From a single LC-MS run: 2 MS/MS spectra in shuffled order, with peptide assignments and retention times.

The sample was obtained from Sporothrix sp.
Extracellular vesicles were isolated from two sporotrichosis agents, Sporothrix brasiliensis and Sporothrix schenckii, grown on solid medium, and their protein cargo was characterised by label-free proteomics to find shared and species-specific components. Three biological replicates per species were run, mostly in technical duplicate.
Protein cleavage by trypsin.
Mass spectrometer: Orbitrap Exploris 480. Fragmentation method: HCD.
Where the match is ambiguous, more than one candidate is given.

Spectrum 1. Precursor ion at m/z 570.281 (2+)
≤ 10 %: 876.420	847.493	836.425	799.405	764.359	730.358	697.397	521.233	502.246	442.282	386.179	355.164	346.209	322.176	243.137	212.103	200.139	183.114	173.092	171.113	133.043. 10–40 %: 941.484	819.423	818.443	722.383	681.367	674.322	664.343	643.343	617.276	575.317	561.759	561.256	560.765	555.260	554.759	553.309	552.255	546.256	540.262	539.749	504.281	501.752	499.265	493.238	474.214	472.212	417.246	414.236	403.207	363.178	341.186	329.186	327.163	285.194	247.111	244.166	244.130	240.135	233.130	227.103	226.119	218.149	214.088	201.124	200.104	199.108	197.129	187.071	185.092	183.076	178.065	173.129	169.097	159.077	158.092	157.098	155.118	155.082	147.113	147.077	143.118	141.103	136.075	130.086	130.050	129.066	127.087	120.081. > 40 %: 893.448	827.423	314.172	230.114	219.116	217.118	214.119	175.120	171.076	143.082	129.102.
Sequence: M[Oxidation]VGNFASAQAK
Estimated confidence: 99%
Labelled peaks: immonium F at 120.081 | y1-H2O at 129.102 | y1-NH3 at 130.086 | y1 at 147.113 | b2-CH4SO at 183.114 | y2-H2O at 200.139 | y2-NH3 at 201.124 | ASA-H2O internal at 212.103 | y2 at 218.149 | a2 at 219.116 | ASA internal at 230.114 | b3-CH4SO at 240.135 | y5-NH3^2 at 244.130 | b2 at 247.111 | y3 at 346.209 | y4 at 417.246 | y5 at 504.281 | y6 at 575.317 | y7 at 722.383 | y8 at 836.425 | y9-NH3 at 876.420 | y9 at 893.448
Recorded at 26.3 min

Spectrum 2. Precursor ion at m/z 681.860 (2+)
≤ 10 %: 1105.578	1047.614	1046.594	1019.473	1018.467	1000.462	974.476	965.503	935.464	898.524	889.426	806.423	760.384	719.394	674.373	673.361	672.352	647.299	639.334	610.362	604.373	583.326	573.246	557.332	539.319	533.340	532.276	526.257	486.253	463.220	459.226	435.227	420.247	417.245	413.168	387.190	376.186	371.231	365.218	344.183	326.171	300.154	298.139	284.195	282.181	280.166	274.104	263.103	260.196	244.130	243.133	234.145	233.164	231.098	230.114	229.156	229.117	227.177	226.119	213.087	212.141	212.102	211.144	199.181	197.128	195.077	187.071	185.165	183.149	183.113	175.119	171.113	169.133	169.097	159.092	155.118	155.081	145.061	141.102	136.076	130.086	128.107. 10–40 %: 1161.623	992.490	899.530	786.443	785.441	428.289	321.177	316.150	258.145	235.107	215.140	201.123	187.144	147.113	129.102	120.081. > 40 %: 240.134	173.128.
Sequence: [Carbamyl]-TLLGESDAIVSSK
Estimated confidence: 90%
Labelled peaks: y1-H2O at 129.102 | y1-NH3 at 130.086 | b1 at 145.061 | y1 at 147.113 | y2 at 234.145 | b2-H2O at 240.134 | b2 at 258.145 | GES internal at 274.104 | LLG internal at 284.195 | LGE internal at 300.154 | y3 at 321.177 | b3 at 371.231 | LGES internal at 387.190 | y4 at 420.247 | y9-H2O^2 at 459.226 | y6 at 604.373 | y7 at 719.394 | y8 at 806.423 | y9 at 935.464 | y10-H2O at 974.476 | y10 at 992.490 | y11 at 1105.578
Recorded at 81.8 min